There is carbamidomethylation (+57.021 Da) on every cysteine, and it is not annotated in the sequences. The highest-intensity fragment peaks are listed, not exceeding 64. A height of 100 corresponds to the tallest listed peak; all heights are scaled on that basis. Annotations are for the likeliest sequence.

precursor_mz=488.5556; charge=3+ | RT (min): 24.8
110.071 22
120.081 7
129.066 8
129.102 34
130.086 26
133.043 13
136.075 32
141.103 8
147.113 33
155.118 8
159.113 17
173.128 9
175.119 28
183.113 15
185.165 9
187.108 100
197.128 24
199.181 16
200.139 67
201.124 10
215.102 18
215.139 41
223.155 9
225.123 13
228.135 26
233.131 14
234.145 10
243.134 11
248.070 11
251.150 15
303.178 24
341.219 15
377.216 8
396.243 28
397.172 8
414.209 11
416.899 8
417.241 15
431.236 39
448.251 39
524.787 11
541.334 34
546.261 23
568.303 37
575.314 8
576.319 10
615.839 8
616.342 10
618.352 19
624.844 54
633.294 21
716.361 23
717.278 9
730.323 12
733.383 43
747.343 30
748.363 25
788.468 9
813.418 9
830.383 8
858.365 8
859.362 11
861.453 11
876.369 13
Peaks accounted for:
  133.043 imm. C(cam)
  175.119 y1
  200.139 a2
  228.135 b2
  303.178 y3
  341.219 b3
  414.209 y4-NH3
  431.236 y4
  546.261 y5
  633.294 y6
  747.343 y7
  858.365 y8-H2O
Candidates, best first:
- NLLSCENSDQGAR | high
Mods: only the fixed ones
Error: -1.4 ppm
Bonds covered: 8 of 12
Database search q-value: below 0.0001
Neutral mass: 1462.645 Da
Order taken from the database: N1-L2, S4-E6, G11-A12

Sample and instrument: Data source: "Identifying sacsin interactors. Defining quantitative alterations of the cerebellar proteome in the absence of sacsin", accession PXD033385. The study's record names Homo sapiens and Mus musculus. Sample conditions: strain: C57BL/6; material: cerebellum; genotype: wild type; extract: whole tissue lysate (8 M urea); method: Orbitrap Exploris 480. Protease: trypsin. Fragmentation by HCD.